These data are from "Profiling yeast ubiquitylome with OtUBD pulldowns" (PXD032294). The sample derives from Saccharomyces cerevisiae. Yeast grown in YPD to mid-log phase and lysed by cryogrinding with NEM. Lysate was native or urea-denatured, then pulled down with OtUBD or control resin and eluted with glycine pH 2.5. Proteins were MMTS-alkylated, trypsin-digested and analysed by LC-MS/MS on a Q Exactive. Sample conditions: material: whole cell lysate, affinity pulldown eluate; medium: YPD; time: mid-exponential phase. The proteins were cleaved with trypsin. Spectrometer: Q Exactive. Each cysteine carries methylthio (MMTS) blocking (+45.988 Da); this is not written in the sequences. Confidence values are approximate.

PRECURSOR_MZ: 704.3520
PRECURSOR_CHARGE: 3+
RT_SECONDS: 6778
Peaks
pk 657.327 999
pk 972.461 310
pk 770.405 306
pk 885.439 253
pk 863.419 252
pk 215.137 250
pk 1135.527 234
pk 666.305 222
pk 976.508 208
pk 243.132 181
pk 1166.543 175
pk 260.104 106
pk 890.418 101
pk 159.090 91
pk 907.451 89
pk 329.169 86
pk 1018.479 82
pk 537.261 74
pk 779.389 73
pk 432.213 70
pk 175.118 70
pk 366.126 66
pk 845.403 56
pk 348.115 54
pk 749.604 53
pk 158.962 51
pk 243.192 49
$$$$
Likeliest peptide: NDKFTVSAIYSDLPQQER (good)
Chemical formula: C92H143N25O32
Precursor mass error: +0.5 ppm
Share of listed intensity explained: 65%
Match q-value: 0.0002
Species: Saccharomyces cerevisiae
Neutral mass: 2110.034 Da
Residues the ladder does not order: N1-A8, P14-Q15, Q16-E17
Identified fragments: 175.12 y1, 329.17 y5^2, 348.12 int YSD-H2O, 366.13 int YSD, 432.21 y3, 657.33 y5, 770.41 y6, 845.40 b8-H2O, 863.42 b8, 885.44 y7, 972.46 y8, 976.51 b9, 1135.53 y9